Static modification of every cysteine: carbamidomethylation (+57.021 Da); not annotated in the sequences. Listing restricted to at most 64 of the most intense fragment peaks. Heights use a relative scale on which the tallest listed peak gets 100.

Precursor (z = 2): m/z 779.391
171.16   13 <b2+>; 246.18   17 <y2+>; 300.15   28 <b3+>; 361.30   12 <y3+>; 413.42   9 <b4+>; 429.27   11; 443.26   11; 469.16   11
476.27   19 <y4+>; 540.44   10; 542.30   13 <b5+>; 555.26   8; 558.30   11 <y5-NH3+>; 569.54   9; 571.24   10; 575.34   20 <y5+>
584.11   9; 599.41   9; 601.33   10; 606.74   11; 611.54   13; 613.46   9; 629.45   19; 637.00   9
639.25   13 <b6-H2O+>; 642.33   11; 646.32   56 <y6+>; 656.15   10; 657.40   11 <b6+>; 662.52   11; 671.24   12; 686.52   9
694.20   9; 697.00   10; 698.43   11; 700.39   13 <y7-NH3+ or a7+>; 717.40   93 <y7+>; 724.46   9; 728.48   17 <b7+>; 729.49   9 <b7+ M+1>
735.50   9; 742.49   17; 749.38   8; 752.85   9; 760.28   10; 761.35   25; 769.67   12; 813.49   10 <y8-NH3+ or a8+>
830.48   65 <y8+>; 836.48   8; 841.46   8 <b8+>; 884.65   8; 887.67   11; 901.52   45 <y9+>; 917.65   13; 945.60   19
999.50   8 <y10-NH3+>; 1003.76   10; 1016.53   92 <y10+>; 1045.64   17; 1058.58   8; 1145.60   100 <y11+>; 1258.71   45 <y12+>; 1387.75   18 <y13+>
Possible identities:
  VAELEDALAAVDDAR (confidence 0.99)
PTMs: none | Formula: C65H108N18O26 | Calculated monoisotopic mass: 1556.7682 Da | Matched intensity: 63%

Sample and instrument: The sample: run type: fraction series; organism: Candidatus Nanohaloarchaeum antarcticus with Halorubrum lacusprofundi (enrichment co-culture); material: cells (whole cell protein extract); extract: SDS-PAGE gel slice, in-gel trypsin digest; fraction: gel slice 175-315 kDa. Proteins were cut into peptides with trypsin. The instrument in this experiment was Orbitrap Fusion Lumos. Fragment m/z values are accurate only to about 0.5.